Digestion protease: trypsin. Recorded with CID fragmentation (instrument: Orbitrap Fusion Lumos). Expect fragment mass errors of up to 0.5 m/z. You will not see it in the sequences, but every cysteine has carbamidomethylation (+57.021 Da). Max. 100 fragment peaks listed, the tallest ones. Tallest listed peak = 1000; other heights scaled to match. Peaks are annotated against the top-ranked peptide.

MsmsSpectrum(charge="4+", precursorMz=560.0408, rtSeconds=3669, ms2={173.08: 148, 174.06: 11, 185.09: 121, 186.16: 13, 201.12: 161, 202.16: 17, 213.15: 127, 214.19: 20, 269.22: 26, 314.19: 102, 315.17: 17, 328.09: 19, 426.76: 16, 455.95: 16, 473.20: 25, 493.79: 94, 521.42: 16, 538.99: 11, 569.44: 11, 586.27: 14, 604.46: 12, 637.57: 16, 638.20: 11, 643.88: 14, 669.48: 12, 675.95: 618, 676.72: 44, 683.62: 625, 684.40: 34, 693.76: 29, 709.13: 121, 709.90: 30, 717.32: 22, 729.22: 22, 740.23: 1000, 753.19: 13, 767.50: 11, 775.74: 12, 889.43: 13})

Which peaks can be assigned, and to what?
m/z 693.76: y12^2
m/z 729.22: y13^2
m/z 675.95: y18^3
m/z 709.13: y19^3
m/z 213.15: b2
m/z 185.09: a2

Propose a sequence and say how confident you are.
- IVDMNHAAVDASLEHLFQVK, probability 99%